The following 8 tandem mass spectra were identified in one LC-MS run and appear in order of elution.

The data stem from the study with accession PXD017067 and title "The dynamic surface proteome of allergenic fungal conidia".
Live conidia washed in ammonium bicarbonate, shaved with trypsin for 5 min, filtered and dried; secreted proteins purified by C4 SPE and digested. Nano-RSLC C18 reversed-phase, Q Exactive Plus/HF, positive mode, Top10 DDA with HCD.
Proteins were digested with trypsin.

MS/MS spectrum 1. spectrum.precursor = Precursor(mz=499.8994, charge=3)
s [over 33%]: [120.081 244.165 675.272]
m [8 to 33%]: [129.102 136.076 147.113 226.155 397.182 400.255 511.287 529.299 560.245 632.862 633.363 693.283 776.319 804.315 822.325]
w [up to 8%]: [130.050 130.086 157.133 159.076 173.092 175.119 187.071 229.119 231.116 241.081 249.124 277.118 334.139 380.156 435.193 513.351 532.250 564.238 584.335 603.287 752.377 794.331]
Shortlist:
- EERYDEFEGVPK - high
Elemental formula: C66H96N16O24 | Theoretical neutral mass: 1496.6783 Da | Bonds covered: 6 of 11 | Protein: Allergen (AA0117_g257, A0A177DTM5) | Position in protein: 191-202 | Stretches of unproven order: E1-D5, G9-V10
Peak labels:
244.165: y(2)+
120.081: F immonium
675.272: b(5)-H2O+
129.102: y(1)-H2O+
804.315: b(6)-H2O+
226.155: y(2)-H2O+
693.283: b(5)+
147.113: y(1)+
397.182: b(3)-H2O+
822.325: b(6)+
136.076: Y immonium
400.255: y(4)+
529.299: y(5)+
560.245: b(4)-H2O+
511.287: y(5)-H2O+
130.086: y(1)-NH3+
187.071: EG internal
794.331: a(6)+
277.118: EF internal
249.124: EF-CO internal
334.139: FEG internal
564.238: ERYD internal
159.076: EG-CO internal
241.081: b(2)-H2O+

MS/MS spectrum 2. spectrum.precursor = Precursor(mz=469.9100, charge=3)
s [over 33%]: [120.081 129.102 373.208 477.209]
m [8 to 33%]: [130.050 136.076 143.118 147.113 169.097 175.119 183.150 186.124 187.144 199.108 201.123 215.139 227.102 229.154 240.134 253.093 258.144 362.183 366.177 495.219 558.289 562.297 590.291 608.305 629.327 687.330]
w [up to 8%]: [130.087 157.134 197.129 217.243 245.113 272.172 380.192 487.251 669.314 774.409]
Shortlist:
- EIHDILEANPEK - high
Elemental formula: C61H98N16O22 | Theoretical neutral mass: 1406.7042 Da | Bonds covered: 8 of 11 | Stretches of unproven order: E1-H3, P10-E11
Peak labels:
129.102: y(1)-H2O+
477.209: b(4)-H2O+
373.208: y(3)+
495.219: b(4)+
590.291: b(5)-H2O+
608.305: b(5)+
147.113: y(1)+
362.183: b(3)-H2O+
687.330: y(6)+
258.144: y(2)-H2O+
558.289: y(5)+
215.139: a(2)+
366.177: IHD internal
130.087: y(1)-NH3+
487.251: y(4)+
669.314: y(6)-H2O+
380.192: b(3)+

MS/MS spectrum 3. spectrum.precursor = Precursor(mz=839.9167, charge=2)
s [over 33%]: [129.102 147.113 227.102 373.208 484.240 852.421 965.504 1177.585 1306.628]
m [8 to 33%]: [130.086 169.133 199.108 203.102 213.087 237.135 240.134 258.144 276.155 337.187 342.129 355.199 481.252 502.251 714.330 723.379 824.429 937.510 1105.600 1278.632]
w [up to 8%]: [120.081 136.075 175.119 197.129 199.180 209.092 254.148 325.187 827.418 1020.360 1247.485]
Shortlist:
- [Acetyl]-ANPRIEELPDEPEK - high
Elemental formula: C72H115N19O27 | Theoretical neutral mass: 1677.8210 Da | Bonds covered: 8 of 13 | Protein: Nascent polypeptide-associated complex subunit alpha (AA0117_g7642, A0A173G6N8) | Position in protein: 2-15 | Stretches of unproven order: A1-R4, I5-E6, P9-D10
Peak labels:
373.208: y(3)+
1177.585: b(10)+
852.421: b(7)+
227.102: EP internal
965.504: b(8)+
484.240: y(4)-H2O+
1306.628: b(11)+
129.102: y(1)-H2O+
147.113: y(1)+
199.108: EP-CO internal
130.086: y(1)-NH3+
258.144: y(2)-H2O+
213.087: PD internal
714.330: y(6)+
276.155: y(2)+
342.129: PDE internal
1278.632: a(11)+
502.251: y(4)+
723.379: b(6)+
937.510: a(8)+
355.199: y(3)-H2O+
824.429: a(7)+
481.252: b(4)+
827.418: y(7)+
209.092: EP-H2O internal

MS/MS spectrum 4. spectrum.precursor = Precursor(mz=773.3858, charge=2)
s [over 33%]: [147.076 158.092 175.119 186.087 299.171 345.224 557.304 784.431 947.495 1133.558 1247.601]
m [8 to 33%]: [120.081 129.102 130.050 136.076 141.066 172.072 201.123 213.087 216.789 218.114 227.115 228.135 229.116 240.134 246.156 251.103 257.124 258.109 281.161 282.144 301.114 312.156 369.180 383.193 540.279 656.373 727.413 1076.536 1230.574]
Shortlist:
- NALNGEYGAVPDVAR - high
Elemental formula: C66H104N20O23 | Theoretical neutral mass: 1544.7583 Da | Bonds covered: 12 of 14 | Stretches of unproven order: N1-A2, P11-D12
Peak labels:
557.304: y(5)+
784.431: y(8)+
345.224: y(3)+
947.495: y(9)+
186.087: b(2)+
158.092: a(2)+
299.171: b(3)+
1247.601: y(12)+
1133.558: y(11)+
175.119: y(1)+
656.373: y(6)+
540.279: y(5)-NH3+
727.413: y(7)+
282.144: b(3)-NH3+
136.076: Y immonium
1230.574: y(12)-NH3+
281.161: b(3)-H2O+
312.156: VPD internal
301.114: NGE internal
1076.536: y(10)+
213.087: PD internal
246.156: y(2)+
228.135: LN internal
383.193: AVPD internal
172.072: NG internal

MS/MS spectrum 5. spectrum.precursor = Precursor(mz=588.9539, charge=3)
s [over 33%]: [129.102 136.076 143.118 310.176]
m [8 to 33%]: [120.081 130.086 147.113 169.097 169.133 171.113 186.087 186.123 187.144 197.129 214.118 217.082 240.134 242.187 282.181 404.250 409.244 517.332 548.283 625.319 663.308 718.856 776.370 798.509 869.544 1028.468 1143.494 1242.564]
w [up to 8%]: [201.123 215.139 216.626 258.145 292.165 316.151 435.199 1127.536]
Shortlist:
- GGVDYRLDTYSEVYK - fairly high
Elemental formula: C79H117N19O27 | Theoretical neutral mass: 1763.8366 Da | Bonds covered: 6 of 14 | Stretches of unproven order: G1-V3, Y5-Y10, S11-E12
Peak labels:
129.102: y(1)-H2O+
136.076: Y immonium
310.176: y(2)+
147.113: y(1)+
130.086: y(1)-NH3+
718.856: y(11)++
776.370: y(12)++
409.244: y(3)+
214.118: b(3)+
625.319: y(5)+
548.283: DYRL internal
186.123: a(3)+
292.165: y(2)-H2O+
316.151: SEV internal
435.199: DYR internal
Apparently also in the isolation window: AVANVNDTIAPALIKEK, 3+, precursor 589.67. Ions: b(2)+ 171.113, y(3)+ 404.250, y(4)+ 517.332, y(7)+ 798.509, y(8)+ 869.544

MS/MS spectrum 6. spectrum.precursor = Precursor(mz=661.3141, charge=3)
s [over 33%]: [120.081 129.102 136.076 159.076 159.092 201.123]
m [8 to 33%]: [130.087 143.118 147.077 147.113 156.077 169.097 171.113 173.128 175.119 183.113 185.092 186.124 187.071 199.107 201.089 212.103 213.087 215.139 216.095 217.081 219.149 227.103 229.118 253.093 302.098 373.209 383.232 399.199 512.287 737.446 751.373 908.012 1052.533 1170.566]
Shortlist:
- TGGWADDLNPNSEIIHDK - fairly high
Elemental formula: C85H128N24O31 | Theoretical neutral mass: 1980.9177 Da | Bonds covered: 6 of 17 | Stretches of unproven order: T1-G2, W4-N9, P10-I14, H16-D17
Peak labels:
129.102: y(1)-H2O+
159.092: W immonium
159.076: b(2)+
399.199: y(3)+
147.113: y(1)+
216.095: b(3)+
1052.533: y(9)+
130.087: y(1)-NH3+
302.098: ADD internal
512.287: y(4)+

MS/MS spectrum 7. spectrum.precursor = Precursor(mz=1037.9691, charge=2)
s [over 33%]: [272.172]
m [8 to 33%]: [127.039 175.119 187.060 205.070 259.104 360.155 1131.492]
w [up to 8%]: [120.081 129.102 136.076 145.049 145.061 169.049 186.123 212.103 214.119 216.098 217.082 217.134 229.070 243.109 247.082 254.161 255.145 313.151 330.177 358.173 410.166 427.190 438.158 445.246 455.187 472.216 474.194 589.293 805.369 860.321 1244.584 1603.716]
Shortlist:
- SGNVNPFDIPNDTDTTDPR - high
Elemental formula: C86H131N25O35 | Theoretical neutral mass: 2073.9239 Da | Bonds covered: 10 of 18 | Protein: Uncharacterized protein (CC77DRAFT_1082757, A0A177D4A1) | Position in protein: 69-87 | Stretches of unproven order: S1-G2, P6-D8, P10-D12, T13-D14, T15-D17
Peak labels:
272.172: y(2)+
360.155: PFD internal
1131.492: y(10)+
259.104: b(3)+
175.119: y(1)+
455.187: b(5)-NH3+
358.173: b(4)+
330.177: a(4)+
805.369: y(7)+
472.216: b(5)+
255.145: y(2)-NH3+
589.293: y(5)+
1244.584: y(11)+
120.081: F immonium
217.082: DT internal
1603.716: y(14)+
186.123: NV-CO internal
254.161: y(2)-H2O+
212.103: NP internal
145.061: b(2)+
214.119: NV internal

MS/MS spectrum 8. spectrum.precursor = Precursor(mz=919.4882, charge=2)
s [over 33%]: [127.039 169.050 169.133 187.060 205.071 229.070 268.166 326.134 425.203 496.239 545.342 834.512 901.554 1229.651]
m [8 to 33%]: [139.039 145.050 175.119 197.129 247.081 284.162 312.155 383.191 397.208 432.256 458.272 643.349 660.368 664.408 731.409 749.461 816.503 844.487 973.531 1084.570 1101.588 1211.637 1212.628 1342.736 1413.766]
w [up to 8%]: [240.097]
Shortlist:
- [Acetyl]-ADPVAIQQEIADIEKR - high
Elemental formula: C79H132N22O28 | Theoretical neutral mass: 1836.9581 Da | Bonds covered: 12 of 15 | Protein: Tyrosine--tRNA ligase (AA0117_g8233, A0A177D6F3) | Position in protein: 2-17 | Stretches of unproven order: A1-P3, E14-K15
Peak labels:
425.203: b(4)+
326.134: b(3)+
496.239: b(5)+
268.166: PVA internal
169.133: PV-CO internal
545.342: y(4)+
1229.651: y(10)+
397.208: a(4)+
175.119: y(1)+
197.129: PV internal
1101.588: y(9)+
1342.736: y(11)+
1212.628: y(10)-NH3+
973.531: y(8)+
731.409: y(6)+
844.487: y(7)+
1413.766: y(12)+
1084.570: y(9)-NH3+
383.191: DPVA internal
660.368: y(5)+
1211.637: y(10)-H2O+
432.256: y(3)+
312.155: DPV internal